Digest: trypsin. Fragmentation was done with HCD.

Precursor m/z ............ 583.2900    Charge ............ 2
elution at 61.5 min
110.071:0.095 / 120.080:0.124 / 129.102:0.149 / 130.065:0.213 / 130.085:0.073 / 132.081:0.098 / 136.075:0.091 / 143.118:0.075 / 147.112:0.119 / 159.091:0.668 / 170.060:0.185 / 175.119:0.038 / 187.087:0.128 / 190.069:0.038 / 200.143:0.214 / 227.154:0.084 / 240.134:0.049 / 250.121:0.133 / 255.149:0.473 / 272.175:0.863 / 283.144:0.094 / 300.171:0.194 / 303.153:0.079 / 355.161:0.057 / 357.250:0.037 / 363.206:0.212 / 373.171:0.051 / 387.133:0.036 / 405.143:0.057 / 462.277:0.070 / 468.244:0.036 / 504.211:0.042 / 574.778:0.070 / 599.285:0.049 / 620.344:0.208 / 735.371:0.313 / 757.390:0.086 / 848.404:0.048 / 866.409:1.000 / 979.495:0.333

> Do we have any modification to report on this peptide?
None to report.

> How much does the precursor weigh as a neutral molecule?
From (m/z − 1.00728) × 2 we get 1164.565 Da.

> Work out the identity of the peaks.
147.112 is y1 | 250.121 is y2 | 363.206 is y3 | 462.277 is y4 | 620.344 is y6 | 735.371 is y7 | 866.409 is y8 | 979.495 is y9 | 300.171 is b2 | 129.102 is y1-H2O | 130.085 is y1-NH3 | 848.404 is y8-H2O | 272.175 is a2 | 574.778 is p-NH3 2+ | 373.171 is internal DGTV | 405.143 is internal MDGT | 159.091 is imm W

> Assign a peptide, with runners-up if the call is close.
WLMDGTVLCK (99%)

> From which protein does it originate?
Transgelin-3 (TAGLN3, Q9UI15, Homo sapiens), residues 55 to 64 (shared; other genes: 2).